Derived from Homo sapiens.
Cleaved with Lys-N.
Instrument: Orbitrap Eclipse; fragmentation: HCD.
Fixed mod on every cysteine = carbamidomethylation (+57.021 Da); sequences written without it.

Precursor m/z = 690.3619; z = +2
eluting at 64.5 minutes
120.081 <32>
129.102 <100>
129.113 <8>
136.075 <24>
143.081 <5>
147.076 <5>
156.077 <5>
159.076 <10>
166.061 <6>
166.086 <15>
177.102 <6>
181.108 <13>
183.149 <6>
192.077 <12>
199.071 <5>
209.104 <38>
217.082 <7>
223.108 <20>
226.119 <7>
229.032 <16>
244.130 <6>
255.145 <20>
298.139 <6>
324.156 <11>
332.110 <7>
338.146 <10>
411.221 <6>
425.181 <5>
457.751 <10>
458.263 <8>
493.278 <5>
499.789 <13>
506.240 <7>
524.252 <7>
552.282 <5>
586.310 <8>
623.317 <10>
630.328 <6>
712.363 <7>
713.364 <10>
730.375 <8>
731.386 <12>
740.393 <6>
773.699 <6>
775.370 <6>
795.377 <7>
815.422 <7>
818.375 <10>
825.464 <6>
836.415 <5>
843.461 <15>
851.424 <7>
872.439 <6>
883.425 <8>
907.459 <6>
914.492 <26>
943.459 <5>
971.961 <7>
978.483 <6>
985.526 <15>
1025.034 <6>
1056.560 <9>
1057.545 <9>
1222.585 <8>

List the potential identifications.
1. KTVEGAGSIAAATGF | firm

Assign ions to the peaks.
{"166.086": "y1", "223.108": "y2", "324.156": "y3", "458.263": "b4", "586.310": "b6", "730.375": "b8", "843.461": "b9", "914.492": "b10", "457.751": "b10++", "985.526": "b11", "493.278": "b11++", "1056.560": "b12", "712.363": "b8-H2O", "226.119": "internal-AAT-H2O", "244.130": "internal-AAT", "120.081": "Imm-F"}

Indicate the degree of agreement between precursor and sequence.
Theoretical m/z = 690.3619, thus error = 0.0 ppm.

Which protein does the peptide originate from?
Alpha-synuclein (SNCA, P37840), residues 80 to 94.